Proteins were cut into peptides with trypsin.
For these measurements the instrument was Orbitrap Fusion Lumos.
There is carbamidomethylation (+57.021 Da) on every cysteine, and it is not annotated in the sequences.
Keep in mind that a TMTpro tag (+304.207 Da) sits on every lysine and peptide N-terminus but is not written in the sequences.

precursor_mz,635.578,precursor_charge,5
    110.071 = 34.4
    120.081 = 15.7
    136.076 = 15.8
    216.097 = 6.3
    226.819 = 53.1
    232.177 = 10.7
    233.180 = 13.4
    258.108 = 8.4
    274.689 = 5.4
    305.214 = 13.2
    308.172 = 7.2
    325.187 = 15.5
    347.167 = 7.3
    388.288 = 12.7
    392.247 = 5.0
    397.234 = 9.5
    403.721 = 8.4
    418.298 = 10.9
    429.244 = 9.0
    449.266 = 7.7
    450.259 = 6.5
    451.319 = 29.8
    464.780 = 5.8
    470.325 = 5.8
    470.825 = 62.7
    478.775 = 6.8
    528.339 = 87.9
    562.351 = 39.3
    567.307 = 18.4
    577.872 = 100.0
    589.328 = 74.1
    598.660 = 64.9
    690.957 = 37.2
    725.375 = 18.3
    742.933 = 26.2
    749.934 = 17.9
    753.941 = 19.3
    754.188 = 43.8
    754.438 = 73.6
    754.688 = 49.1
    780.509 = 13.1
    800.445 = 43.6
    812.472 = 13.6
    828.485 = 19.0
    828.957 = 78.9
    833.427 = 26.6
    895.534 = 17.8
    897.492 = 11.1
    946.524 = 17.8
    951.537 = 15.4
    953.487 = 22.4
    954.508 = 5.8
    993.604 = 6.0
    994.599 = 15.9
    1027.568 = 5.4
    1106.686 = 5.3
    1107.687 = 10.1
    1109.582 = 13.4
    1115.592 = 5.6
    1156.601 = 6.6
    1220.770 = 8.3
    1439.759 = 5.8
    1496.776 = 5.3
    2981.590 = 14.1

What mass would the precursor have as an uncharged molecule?
The calculation (m/z − 1.00728) × 5 returns 3172.854 Da.

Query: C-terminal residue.
K (lysine).

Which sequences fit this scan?
FDGTVEVKDGHLIVN[Deamidated]GKK, confident, 98%

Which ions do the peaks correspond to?
110.07	immonium H
120.08	immonium F
305.21	whole tag
308.17	GHL internal
451.32	y1
470.83	y3++
528.34	y4++
567.31	b2
577.87	y5++
598.66	b11+++
690.96	y7++
725.38	b4
742.93	b8++
800.45	b9++
828.96	b10++
897.49	b11++
953.49	b6